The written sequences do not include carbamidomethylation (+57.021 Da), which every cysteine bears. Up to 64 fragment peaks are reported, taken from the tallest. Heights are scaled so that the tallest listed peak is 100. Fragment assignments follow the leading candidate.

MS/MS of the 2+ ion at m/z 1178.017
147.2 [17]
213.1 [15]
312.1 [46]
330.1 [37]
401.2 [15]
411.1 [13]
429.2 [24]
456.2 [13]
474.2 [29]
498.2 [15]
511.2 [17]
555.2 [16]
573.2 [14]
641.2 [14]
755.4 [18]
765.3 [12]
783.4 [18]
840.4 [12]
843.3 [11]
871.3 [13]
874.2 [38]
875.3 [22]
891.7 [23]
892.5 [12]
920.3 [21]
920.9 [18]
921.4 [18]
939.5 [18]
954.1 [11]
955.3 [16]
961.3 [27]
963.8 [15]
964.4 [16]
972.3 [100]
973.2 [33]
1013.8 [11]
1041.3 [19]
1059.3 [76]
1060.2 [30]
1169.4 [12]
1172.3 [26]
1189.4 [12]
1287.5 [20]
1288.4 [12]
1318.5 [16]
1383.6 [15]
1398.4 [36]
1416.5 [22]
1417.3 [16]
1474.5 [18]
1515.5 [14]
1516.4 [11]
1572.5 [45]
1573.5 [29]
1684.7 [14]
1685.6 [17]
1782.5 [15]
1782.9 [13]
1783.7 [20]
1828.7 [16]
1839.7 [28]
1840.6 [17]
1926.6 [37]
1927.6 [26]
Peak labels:
972.3,y8+
1059.3,y9+
312.1,b3-H2O+
1572.5,y14+
874.2,y8-H3PO4+
1926.6,y18+
330.1,b3+
973.2,y8+ 13C
1060.2,y9+ 13C
1573.5,y14+ 13C
474.2,y4+
1839.7,y17+
961.3,y9-H3PO4+
1172.3,y10+
1927.6,y18+ 13C
429.2,b4+
891.7,y16++
1416.5,y12+
875.3,y7+
920.3,y17++
1287.5,y11+
1783.7,b18-H3PO4+
1041.3,y9-H2O+
939.5,b10+
783.4,b8+
755.4,a8+
1474.5,y14-H3PO4+
147.2,y1+
1685.6,y15+
1840.6,y17+ 13C
1828.7,y18-H3PO4+
1318.5,y12-H3PO4+
1417.3,y12+ 13C
555.2,b6-H2O+
213.1,b2-H2O+
963.8,y18++
401.2,a4+
498.2,b5-H2O+
1383.6,b14+
641.2,y5+
1515.5,y13+
1684.7,y16-H3PO4+
573.2,b6+
411.1,b4-H2O+
871.3,y17-H3PO4++
456.2,y4-H2O+
840.4,b9+
765.3,b8-H2O+
1189.4,y11-H3PO4+
1288.4,y11+ 13C
1516.4,y13+ 13C
843.3,y15++ or y16-H3PO4++
Leading candidate: ETVVSGPLGVEDISPSM(ox)S(ph)PDDK - fairly high
Chemical formula: C95H156N23O42PS
Theoretical neutral mass: 2354.0237 Da
Matched intensity: 86%
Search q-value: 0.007
Order not shown by the fragments: E1-V3, S16-M17, P19-D21

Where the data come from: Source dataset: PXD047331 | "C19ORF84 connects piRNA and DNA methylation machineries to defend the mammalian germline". Sample from Mus musculus. The peptides come from proteins digested with trypsin. Note that the data were acquired on Orbitrap Fusion Lumos with HCD fragmentation. The fragment scans are low resolution (about ±0.5 m/z).